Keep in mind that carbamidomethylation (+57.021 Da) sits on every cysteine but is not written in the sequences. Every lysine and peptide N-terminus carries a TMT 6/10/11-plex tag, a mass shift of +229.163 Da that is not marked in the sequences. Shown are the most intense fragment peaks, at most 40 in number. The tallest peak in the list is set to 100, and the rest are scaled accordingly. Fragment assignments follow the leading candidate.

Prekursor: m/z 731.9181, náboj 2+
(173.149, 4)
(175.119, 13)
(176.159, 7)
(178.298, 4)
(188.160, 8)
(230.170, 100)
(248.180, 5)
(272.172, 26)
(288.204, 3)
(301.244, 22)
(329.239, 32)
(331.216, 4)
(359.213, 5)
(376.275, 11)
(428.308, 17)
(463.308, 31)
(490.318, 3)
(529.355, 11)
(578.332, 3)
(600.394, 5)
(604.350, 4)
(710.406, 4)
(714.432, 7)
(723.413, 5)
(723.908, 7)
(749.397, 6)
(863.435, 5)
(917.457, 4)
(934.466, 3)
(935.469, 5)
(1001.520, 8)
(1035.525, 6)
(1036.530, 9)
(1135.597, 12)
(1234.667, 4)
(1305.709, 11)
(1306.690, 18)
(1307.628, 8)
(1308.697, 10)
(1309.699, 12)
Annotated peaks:
| m/z | ion |
|---|---|
| 376.275 | y1 +K |
| 463.308 | y2 +S |
| 578.332 | y3 +D |
| 749.397 | y5 +GN |
| 863.435 | y6 +N |
| 934.466 | y7 +A |
| 1035.525 | y8 +T |
| 329.239 | b1 +V |
| 428.308 | b2 +V |
| 529.355 | b3 +T |
| 600.394 | b4 +A |
| 714.432 | b5 +N |
| 917.457 | y7-NH3 |
| 301.244 | a1 |
| 723.413 | precursor-NH3++ |
| 230.170 | cleaved tag |
| 723.908 | precursor-NH3++ isotope |
Rank 1: VVTANGNDSK, high, 99%
Formula: C56[13C]8H109N15[15N]2O21
Theoretical neutral mass: 1461.8193 Da
Error: +1.6 ppm
Bonds covered: 8 of 9
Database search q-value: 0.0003
Order not shown by the fragments: G6-N7

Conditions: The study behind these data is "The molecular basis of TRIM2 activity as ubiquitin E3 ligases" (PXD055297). Organisms in this study: Homo sapiens and Mus musculus. Sample conditions: method: TMT isobaric labelling, high pH reversed-phase fractionation, nanoLC-MS/MS DDA; fraction: fraction 11. Digestion of the proteins employed trypsin. MS/MS fragmentation: HCD.